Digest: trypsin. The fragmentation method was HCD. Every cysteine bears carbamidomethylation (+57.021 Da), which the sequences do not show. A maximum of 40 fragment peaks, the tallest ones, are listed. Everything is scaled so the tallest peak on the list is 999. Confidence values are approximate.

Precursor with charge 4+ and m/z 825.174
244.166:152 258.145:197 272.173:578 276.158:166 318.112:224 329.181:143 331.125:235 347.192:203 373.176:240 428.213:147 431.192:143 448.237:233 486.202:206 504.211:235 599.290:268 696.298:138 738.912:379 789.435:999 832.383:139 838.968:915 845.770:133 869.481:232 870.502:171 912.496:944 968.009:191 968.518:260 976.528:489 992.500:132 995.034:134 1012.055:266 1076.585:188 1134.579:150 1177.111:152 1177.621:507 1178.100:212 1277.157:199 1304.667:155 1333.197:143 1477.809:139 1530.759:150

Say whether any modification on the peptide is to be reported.
No, none.

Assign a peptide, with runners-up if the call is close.
SVADMIQSLSDQAQFVTTTFRPELLATAEK
Match probability: 99%
Runners-up: nothing close

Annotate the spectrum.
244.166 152 ?
258.145 197 b3
272.173 578 ?
276.158 166 y2
318.112 224 internal-ADM
329.181 143 y3-H2O
331.125 235 internal-SDQ
347.192 203 y3
373.176 240 b4
428.213 147 ?
431.192 143 ?
448.237 233 y4
486.202 206 b5-H2O
504.211 235 b5
599.290 268 b6-H2O
696.298 138 ?
738.912 379 y13(2+)
789.435 999 y14(2+)
832.383 139 b8
838.968 915 y15(2+)
845.770 133 ?
869.481 232 ?
870.502 171 ?
912.496 944 y16(2+)
968.009 191 y17-NH3(2+)
968.518 260 y17-NH3(2+)+i
976.528 489 y17(2+)
992.500 132 ?
995.034 134 ?
1012.055 266 y18(2+)
1076.585 188 ?
1134.579 150 ?
1177.111 152 y21(2+)
1177.621 507 ?
1178.100 212 ?
1277.157 199 y23(2+)
1304.667 155 ?
1333.197 143 ?
1477.809 139 ?
1530.759 150 ?

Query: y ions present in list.
y2, y3, y4, y13, y14, y15, y16, y17, y18, y21 and y23.

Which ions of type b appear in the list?
b3, b4, b5 and b8.